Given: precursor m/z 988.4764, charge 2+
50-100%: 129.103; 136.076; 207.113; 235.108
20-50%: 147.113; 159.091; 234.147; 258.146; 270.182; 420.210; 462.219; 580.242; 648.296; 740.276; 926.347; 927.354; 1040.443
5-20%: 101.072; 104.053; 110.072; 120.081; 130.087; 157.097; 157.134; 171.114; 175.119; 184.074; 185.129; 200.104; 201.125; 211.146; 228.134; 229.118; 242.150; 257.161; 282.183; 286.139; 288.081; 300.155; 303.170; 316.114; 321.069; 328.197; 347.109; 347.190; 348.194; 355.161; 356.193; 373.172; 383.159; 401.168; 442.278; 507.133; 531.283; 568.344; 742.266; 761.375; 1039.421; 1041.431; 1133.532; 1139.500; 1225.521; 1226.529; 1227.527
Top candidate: GVIAGAMENGSLDLWDAEK (confidence 90%)
Molecular formula: C85H134N22O30S
Monoisotopic mass: 1974.9357 Da
Matched intensity: 25%
Residues the ladder does not order: G1-V2, A4-N9, G10-D13, A17-E18
Assignments:
104.053  M immonium
129.103  a2
130.087  y1-NH3
147.113  y1
157.097  b2
159.091  W immonium
200.104  internal-AGA
242.150  internal-IAG
258.146  y2-H2O
270.182  b3
316.114  internal-DAE
347.190  y3
373.172  internal-GSLD
462.219  y4
648.296  y5
761.375  y6
1133.532  y10

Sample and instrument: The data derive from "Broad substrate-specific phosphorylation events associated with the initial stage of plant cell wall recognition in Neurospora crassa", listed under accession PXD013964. Species sampled: Neurospora crassa. Recorded for this sample: strain: FGSC 2489; genotype: wild type; medium: Vogel's salts, pre-grown on 2% sucrose; treatment: D-xylose; dose: 2 mM; time: 2 minute. The proteins underwent trypsin digestion. These spectra were measured on Q Exactive.